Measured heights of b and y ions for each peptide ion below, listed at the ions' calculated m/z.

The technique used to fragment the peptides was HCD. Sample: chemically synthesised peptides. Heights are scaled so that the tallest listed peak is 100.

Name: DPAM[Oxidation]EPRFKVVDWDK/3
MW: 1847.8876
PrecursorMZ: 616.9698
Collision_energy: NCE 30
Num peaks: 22
147.11 35 y1
213.09 35 b2
262.14 17 y2
284.12 33 b3
431.16 15 b4
448.22 46 y3
544.76 9 b9²⁺
560.20 13 b5
563.25 13 y4
594.30 9 b10²⁺
596.83 2 y9²⁺
643.83 17 b11²⁺
645.35 98 y10²⁺
662.31 17 y5
701.35 15 b12²⁺
709.88 37 y11²⁺
761.38 13 y6
783.39 70 y12²⁺
794.38 13 b13²⁺
818.91 100 y13²⁺
851.90 7 b14²⁺
867.44 7 y14²⁺

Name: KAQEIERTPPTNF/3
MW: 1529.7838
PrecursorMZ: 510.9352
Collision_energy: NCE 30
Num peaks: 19
166.09 80 y1
200.14 5 b2
229.12 2 b4²⁺
280.13 17 y2
285.67 3 b5²⁺
328.20 5 b3
428.24 11 b7²⁺
457.24 22 b4
478.76 84 b8²⁺
527.29 49 b9²⁺
570.32 6 b5
575.28 4 y5
575.81 25 b10²⁺
626.34 75 b11²⁺
666.33 4 y11²⁺
683.36 100 b12²⁺
699.37 3 b6
855.47 3 b7
956.52 8 b8

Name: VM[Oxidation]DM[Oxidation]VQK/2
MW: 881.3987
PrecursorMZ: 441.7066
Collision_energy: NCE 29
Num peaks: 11
147.11 53 y1
247.11 13 b2
275.17 29 y2
362.14 20 b3
374.24 19 y3
392.17 20 y6²⁺
509.17 29 b4
521.28 23 y4
608.24 7 b5
636.30 100 y5
783.34 86 y6

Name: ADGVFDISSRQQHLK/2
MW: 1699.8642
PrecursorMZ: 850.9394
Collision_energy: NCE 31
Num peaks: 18
244.09 33 b3
260.20 17 y2
343.16 17 b4
397.26 17 y3
548.81 25 y9²⁺
605.26 8 b6
679.86 25 y11²⁺
721.34 67 b13²⁺
757.91 100 y13²⁺
777.89 42 b14²⁺
815.42 8 y14²⁺
896.51 8 y7
983.54 33 y8
1096.62 25 y9
1211.65 25 y10
1304.62 25 b12
1358.72 25 y11
1441.68 17 b13

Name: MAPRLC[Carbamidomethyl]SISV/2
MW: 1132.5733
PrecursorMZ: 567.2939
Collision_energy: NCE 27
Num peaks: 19
118.09 14 y1
203.08 22 b2
205.12 93 y2
318.20 2 y3
365.18 1 b6²⁺
405.23 1 y4
408.70 11 b7²⁺
456.24 7 b4
465.24 7 b8²⁺
466.26 14 y8²⁺
508.75 21 b9²⁺
565.27 1 y5
569.32 4 b5
729.35 11 b6
816.39 34 b7
929.47 100 b8
931.50 43 y8
1002.54 6 y9
1016.50 20 b9

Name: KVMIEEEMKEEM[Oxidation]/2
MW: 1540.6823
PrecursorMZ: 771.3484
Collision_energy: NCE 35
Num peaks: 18
166.05 100 y1
228.17 28 b2
295.10 16 y2
359.21 36 b3
472.30 20 b4
552.23 56 y4
601.34 8 b5
624.30 8 b10²⁺
683.27 36 y5
730.38 12 b6
812.32 16 y6
859.42 16 b7
941.36 16 y7
990.46 16 b8
1070.40 28 y8
1118.56 4 b9
1183.49 16 y9
1314.53 16 y10

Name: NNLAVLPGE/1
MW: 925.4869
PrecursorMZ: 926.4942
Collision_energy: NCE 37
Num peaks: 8
205.08 3 y2
229.09 73 b2
302.13 37 y3
342.18 100 b3
413.21 50 b4
415.22 8 y4
512.28 9 b5
625.37 1 b6

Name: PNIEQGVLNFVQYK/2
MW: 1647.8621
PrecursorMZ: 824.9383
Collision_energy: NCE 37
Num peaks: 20
147.11 8 y1
212.10 100 b2
310.18 15 y2
325.19 23 b3
438.23 13 y3
454.23 11 b4
537.30 13 y4
582.29 4 b5
639.31 4 b6
684.37 9 y5
738.38 5 b7
798.41 9 y6
851.46 3 b8
911.50 10 y7
965.51 3 b9
1010.57 2 y8
1067.59 10 y9
1112.57 2 b10
1195.65 3 y10
1324.69 4 y11

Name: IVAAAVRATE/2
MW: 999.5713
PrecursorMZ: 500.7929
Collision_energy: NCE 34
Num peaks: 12
148.06 1 y1
213.16 31 b2
284.20 7 b3
355.23 1 b4
426.27 2 b5
427.27 2 b9²⁺
476.25 4 y4
575.31 8 y5
646.35 21 y6
717.39 25 y7
788.43 100 y8
887.49 11 y9

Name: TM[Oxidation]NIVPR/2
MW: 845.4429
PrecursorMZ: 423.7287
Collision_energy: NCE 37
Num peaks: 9
175.12 35 y1
249.09 27 b2
272.17 80 y2
363.13 11 b3
371.24 51 y3
476.22 1 b4
484.32 37 y4
598.37 100 y5
745.40 2 y6

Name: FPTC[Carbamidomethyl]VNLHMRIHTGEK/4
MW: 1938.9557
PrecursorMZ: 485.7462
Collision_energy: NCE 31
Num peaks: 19
147.11 51 y1
245.13 15 b2
333.18 8 y3
370.19 8 y9³⁺
407.89 4 y10³⁺
434.22 21 y4
486.26 72 y8²⁺
532.27 31 y13³⁺
554.79 41 y9²⁺
555.61 15 b14³⁺
565.95 45 y14³⁺
571.28 10 y5
598.30 87 y15³⁺
611.33 20 y10²⁺
668.35 70 y11²⁺
717.89 100 y12²⁺
797.90 76 y13²⁺
848.42 59 y14²⁺
971.51 10 y8

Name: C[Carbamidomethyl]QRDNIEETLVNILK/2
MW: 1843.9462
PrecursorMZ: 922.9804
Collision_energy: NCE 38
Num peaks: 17
147.11 70 y1
260.20 69 y2
373.28 9 y3
458.70 33 b7²⁺
487.32 20 y4
523.22 52 b8²⁺
560.22 26 b4
573.75 100 b9²⁺
674.27 13 b5
787.35 43 b6
793.39 9 b13²⁺
916.39 61 b7
1045.44 37 b8
1146.48 57 b9
1259.57 54 b10
1358.64 31 b11
1472.68 56 b12